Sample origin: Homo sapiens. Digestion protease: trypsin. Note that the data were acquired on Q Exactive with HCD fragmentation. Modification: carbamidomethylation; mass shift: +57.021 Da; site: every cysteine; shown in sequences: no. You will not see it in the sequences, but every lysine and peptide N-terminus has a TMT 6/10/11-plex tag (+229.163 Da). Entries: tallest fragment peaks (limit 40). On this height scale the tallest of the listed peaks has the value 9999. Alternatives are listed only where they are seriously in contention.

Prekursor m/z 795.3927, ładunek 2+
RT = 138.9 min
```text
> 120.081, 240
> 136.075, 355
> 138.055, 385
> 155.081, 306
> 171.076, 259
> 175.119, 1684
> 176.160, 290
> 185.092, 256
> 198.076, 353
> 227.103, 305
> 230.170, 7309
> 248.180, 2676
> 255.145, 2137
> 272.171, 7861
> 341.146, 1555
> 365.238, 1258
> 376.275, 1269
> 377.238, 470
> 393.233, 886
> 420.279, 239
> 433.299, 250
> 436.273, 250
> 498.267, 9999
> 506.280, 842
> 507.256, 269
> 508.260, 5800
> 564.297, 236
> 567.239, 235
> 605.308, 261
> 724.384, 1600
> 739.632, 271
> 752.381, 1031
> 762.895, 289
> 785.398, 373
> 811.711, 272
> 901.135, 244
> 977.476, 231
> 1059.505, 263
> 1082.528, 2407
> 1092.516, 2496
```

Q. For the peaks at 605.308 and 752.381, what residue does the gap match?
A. The gap is 147.073, which matches phenylalanine (F), residue mass 147.068.

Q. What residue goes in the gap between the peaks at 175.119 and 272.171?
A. The separation is 97.052, consistent with proline (P) at residue mass 97.053.

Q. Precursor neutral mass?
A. The neutral mass is 1588.771 Da, from (m/z − 1.00728) × 2.

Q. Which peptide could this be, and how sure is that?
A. YDPFPAGDPEPR
Reliability: 99%

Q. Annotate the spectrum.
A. 120.081 is Imm-F, 136.075 is Imm-Y, 175.119 is y1+, 227.103 is int. PE, 230.170 is intact tag, 255.145 is y2-NH3+, 272.171 is y2+, 341.146 is int. PAGD, 365.238 is a1+, 393.233 is b1+, 498.267 is y4+, 508.260 is b2+, 567.239 is int. PAGDPE, 605.308 is b3+, 724.384 is a4+, 752.381 is b4+, 1082.528 is y10+, 1092.516 is b8+

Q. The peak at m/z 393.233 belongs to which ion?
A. The signal at m/z 393.233 is annotated b1+: the first residue (Y), charge 1+.

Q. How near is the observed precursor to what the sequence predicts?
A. The expected m/z is 795.3935, making the error -1.0 ppm.

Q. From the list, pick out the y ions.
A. y1, y2, y4 and y10.